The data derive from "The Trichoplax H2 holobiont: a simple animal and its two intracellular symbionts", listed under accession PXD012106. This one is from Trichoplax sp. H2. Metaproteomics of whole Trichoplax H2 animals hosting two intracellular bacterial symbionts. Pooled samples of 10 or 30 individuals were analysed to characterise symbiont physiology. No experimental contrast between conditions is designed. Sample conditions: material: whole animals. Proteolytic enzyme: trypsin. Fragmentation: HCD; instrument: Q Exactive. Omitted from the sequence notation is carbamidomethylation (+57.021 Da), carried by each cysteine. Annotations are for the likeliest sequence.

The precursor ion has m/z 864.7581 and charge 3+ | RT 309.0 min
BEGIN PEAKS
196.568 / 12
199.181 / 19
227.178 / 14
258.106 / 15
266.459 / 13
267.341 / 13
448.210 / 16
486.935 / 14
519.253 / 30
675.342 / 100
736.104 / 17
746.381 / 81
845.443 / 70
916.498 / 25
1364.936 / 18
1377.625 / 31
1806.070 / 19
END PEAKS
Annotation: 199.181 = a(2) | 227.178 = b(2) | 448.210 = y(4) | 519.253 = y(5) | 675.342 = y(7) | 746.381 = y(8) | 845.443 = y(9) | 916.498 = y(10) | 1377.625 = b(12)
Likeliest peptide: IITVEDHYYEGGLGEAVAGVASGER
P(correct): 90%
Molecular formula: C113H174N30O40
Mass error: +0.8 ppm
Observed mass: 2591.252 Da